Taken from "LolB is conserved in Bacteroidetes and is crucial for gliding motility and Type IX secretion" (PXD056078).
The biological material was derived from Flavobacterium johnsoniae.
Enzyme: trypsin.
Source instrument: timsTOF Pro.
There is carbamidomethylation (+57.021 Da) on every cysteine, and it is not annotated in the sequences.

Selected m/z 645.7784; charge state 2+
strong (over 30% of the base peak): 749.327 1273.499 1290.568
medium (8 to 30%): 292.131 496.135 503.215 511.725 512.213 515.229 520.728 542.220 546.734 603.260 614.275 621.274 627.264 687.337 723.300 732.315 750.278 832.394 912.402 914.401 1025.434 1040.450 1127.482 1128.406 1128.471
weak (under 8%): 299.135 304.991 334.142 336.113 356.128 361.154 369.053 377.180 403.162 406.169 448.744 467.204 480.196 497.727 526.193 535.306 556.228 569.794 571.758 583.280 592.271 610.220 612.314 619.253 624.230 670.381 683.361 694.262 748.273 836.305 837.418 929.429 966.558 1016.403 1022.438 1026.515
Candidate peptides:
1) YSQYQTDEEK: near certain
Modifications: none
Formula: C55H79N13O23
Explained intensity: 30%
Backbone bonds with an ion: 5 of 9
Observed mass: 1289.542 Da
Cleavage: one end was not made by the enzyme
Order taken from the database: T6-K10
Peak assignments: 361.154 b3-H2O | 511.725 y8-H2O²⁺ | 512.213 y8-NH3²⁺ | 520.728 y8²⁺ | 542.220 b4 | 603.260 y5-H2O | 621.274 y5 | 732.315 y6-NH3 | 749.327 y6 | 912.402 y7 | 1022.438 y8-H2O | 1040.450 y8 | 1127.482 y9